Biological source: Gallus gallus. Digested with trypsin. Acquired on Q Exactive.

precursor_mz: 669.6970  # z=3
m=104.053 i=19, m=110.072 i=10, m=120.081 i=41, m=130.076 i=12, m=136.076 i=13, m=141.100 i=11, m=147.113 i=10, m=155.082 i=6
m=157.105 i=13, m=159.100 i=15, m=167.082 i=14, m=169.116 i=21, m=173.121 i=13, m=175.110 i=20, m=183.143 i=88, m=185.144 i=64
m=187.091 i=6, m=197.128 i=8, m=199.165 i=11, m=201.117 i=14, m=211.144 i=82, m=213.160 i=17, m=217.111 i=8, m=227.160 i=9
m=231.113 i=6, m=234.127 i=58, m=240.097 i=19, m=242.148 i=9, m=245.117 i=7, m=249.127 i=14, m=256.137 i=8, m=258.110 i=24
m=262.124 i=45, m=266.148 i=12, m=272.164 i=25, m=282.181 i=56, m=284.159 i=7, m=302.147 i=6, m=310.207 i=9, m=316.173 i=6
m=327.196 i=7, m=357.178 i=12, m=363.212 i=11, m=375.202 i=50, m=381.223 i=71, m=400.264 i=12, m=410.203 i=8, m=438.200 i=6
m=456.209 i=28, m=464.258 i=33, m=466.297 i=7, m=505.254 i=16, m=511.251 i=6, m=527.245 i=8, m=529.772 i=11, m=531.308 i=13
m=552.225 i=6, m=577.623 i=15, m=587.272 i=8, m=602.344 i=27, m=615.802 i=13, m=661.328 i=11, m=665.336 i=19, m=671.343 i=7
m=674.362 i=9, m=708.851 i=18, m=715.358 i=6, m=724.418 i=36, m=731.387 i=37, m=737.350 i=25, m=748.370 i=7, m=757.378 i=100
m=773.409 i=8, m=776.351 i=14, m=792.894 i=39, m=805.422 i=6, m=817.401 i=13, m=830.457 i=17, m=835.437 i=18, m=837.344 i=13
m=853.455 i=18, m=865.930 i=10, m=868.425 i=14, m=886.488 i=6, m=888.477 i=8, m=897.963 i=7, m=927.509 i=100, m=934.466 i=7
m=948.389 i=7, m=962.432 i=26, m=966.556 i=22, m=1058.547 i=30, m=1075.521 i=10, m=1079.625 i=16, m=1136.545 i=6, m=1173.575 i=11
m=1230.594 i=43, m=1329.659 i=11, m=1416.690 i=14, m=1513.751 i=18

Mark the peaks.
{"104.053": "imm(M)", "213.160": "b2", "266.148": "internal PSV-18", "282.181": "internal PLA", "284.159": "internal PSV", "400.264": "y3", "456.209": "internal PSVGD", "464.258": "y8(2+)", "529.772": "y9(2+)", "531.308": "y4", "602.344": "y5", "615.802": "y11(2+)", "665.336": "y12(2+)", "708.851": "y13(2+)", "731.387": "y6", "748.370": "y14-18(2+)", "757.378": "y14(2+)", "792.894": "y15(2+)", "830.457": "y7", "897.963": "y17(2+)", "927.509": "y8", "1058.547": "y9", "1173.575": "y10", "1230.594": "y11", "1329.659": "y12", "1416.690": "y13", "1513.751": "y14"}

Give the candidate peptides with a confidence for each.
VLPLAPSVGDMPVEAMKPR - secure, 99%
Apparently also in the isolation window: FLIWDTAGQER, charge 2, m/z 668.34; its peaks: y6 661.328, y7 776.351, y8 962.432, y9 1075.521